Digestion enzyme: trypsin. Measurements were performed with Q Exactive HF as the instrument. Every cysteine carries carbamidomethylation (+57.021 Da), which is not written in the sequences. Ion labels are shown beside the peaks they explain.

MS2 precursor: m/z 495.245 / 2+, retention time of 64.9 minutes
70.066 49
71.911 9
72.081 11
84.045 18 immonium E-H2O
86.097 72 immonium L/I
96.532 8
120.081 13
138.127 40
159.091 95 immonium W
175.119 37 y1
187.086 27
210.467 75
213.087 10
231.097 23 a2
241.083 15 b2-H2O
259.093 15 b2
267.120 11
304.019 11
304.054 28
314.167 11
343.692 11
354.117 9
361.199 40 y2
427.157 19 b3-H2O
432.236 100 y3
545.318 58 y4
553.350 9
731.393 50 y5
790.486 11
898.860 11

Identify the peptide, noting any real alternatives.
* EEWLAWR - firm

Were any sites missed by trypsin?
No missed cleavages.

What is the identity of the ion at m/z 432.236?
m/z 432.236, ion y3, the last 3 residues (AWR), charge 1+.

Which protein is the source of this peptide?
Uncharacterized protein (TGME49_275650, S8GTL7), residues 818 to 824.